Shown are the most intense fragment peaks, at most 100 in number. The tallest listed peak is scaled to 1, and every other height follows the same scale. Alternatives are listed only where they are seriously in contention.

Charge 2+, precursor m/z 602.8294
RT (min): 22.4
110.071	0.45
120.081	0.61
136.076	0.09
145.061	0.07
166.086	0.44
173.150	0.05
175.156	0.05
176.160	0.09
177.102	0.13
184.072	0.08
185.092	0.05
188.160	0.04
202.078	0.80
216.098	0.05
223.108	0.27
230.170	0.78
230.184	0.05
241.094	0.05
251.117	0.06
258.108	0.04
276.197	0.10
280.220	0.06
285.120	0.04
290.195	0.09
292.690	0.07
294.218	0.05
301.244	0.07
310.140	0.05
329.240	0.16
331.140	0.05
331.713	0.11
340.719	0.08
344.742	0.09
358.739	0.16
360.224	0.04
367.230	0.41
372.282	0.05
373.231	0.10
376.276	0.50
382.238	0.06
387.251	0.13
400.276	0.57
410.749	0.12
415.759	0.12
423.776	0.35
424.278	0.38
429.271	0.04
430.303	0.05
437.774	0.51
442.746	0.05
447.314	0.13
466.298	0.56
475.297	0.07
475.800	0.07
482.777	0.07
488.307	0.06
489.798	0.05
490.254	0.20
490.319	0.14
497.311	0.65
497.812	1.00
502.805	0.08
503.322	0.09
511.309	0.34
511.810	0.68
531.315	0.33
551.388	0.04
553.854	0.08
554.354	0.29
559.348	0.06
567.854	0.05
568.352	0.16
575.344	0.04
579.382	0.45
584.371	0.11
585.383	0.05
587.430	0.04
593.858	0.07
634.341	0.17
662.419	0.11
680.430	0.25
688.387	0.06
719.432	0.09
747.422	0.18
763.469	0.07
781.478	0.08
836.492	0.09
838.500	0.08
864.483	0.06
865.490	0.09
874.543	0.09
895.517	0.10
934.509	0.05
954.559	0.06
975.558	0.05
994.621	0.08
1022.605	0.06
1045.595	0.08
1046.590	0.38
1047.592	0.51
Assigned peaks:
y1: 166.086
y2: 223.108
y3: 310.140
b1: 367.230
b2: 466.298
b3: 579.382
b4: 680.430
b5: 781.478
b6: 838.500
b7: 895.517
b4-H2O: 662.419
b5-H2O: 763.469
b5-H2O^2+: 382.238
b6-H2O^2+: 410.749
b8-H2O^2+: 482.777
a3: 551.388
int. TGG: 216.098
immonium H: 110.071
immonium F: 120.081
tag ion: 230.170
Top hit: (tmt)-HVITTGGSGF, probability 0.99
Mods: a TMT 6/10/11-plex tag on the N-terminus
Formula: C51[13C]4H86N13[15N]O16
Monoisotopic mass: 1203.6451 Da
Explained intensity: 29%
Backbone bonds with an ion: 9 of 9
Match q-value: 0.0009
Cleavage: one end was not made by the enzyme

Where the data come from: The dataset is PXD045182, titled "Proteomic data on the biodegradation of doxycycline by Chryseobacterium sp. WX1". The sample under study is from Chryseobacterium sp. P567. Proteolysis: trypsin. Fragmentation: HCD; instrument: Orbitrap Exploris 480.